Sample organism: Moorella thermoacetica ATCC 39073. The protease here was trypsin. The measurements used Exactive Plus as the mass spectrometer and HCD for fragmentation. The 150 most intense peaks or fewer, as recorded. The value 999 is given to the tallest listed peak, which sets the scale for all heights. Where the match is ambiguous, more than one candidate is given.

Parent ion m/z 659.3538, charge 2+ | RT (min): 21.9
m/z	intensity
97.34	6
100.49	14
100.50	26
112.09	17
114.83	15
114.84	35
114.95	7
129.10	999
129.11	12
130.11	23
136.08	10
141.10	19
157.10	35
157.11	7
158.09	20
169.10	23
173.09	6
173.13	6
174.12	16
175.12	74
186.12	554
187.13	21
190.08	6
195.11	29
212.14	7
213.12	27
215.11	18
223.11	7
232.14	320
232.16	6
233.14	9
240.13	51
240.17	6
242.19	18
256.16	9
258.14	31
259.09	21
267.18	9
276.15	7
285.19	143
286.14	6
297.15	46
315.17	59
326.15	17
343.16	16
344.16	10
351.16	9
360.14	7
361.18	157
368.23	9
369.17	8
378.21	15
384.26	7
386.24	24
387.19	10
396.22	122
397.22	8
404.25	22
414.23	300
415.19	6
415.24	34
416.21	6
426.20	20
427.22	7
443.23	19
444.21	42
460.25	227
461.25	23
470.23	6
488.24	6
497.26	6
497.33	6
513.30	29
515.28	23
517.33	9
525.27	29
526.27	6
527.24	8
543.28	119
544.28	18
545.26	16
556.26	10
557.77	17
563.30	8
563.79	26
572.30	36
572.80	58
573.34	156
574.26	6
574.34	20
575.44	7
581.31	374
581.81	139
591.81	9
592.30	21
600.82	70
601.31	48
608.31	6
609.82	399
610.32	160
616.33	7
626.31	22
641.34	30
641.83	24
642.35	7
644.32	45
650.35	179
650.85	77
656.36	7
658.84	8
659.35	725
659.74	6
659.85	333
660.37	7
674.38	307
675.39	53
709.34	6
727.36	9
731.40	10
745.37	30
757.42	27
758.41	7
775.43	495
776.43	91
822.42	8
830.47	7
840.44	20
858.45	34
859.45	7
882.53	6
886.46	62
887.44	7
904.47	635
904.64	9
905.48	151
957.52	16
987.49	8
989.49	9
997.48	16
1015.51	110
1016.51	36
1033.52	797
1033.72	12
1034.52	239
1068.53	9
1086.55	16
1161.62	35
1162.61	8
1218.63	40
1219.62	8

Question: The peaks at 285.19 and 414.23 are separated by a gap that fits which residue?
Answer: The gap is 129.04, which matches glutamate (E), residue mass 129.04.

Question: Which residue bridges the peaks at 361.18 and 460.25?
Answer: Peak-to-peak difference 99.07; matches valine (V), residue mass 99.07.

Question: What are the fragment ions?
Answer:
y1 +R	175.12
y2 +G	232.14
y3 +E	361.18
y4 +V	460.25
y5 +I	573.34
y6 +T	674.38
y7 +T	775.43
y8 +E	904.47
y9 +E	1033.52
y10 +K	1161.62
y10^2+	581.31
y11 +G	1218.63
y11^2+	609.82
b2 +VG	157.10
b3 +K	285.19
b4 +E	414.23
b5 +E	543.28
b6 +T	644.32
b7 +T	745.37
b8 +I	858.45
b9 +V	957.52
y1-H2O	157.11
y1-NH3	158.09
y2-NH3	215.11
y3-NH3	344.16
y4-NH3	443.23
y7-H2O	757.42
y7-NH3	758.41
y8-H2O	886.46
y8-NH3	887.44
y9-H2O	1015.51
y10-NH3^2+	572.80
y11-H2O^2+	600.82
b3-H2O	267.18
b4-H2O	396.22
b5-H2O	525.27
b6-H2O	626.31
b7-H2O	727.36
b8-H2O	840.44
b11-H2O^2+	563.30
a2	129.10
a4	386.24
a5	515.28
a6	616.33
a8	830.47
prec-H2O^2+	650.35
prec^2+	659.35
int. GK	186.12
int. KE-H2O	240.13
int. KE	258.14
int. EE	259.09
int. VEG	286.14
int. GKE-H2O	297.15
int. GKE	315.17
int. EET	360.14
int. KEE-H2O	369.17
int. KEE	387.19
int. GKEE	444.21
int. KEET	488.24
imm(R-NH3)	112.09
a2 M+1	130.11
int. GK M+1	187.13
y2 M+1	233.14
b4 M+1	415.24
y4 M+1	461.25
b5-H2O M+1	526.27
b5 M+1	544.28
y5 M+1	574.34
y10^2+ M+1	581.81
y11-H2O^2+ M+1	601.31
y11^2+ M+1	610.32
prec-H2O^2+ M+1	650.85
prec^2+ M+1	659.85
y6 M+1	675.39
y7 M+1	776.43
b8 M+1	859.45
y8 M+1	905.48
y9-H2O M+1	1016.51
y9 M+1	1034.52

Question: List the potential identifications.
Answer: {"VGKEETTIVEGR": 0.99}

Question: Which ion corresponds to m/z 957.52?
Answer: m/z: 957.52 | Ion: b9 | Description: the first 9 residues (VGKEETTIV), charge 1+

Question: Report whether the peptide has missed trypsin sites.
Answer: Missed sites: 1, after K3.

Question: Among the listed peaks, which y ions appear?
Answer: y1, y2, y3, y4, y5, y6, y7, y8, y9, y10 and y11.

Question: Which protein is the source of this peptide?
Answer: Chaperonin GroEL 2 (groEL2, Q2RGL8), residues 323 to 334; it is shared, with other genes numbering 2.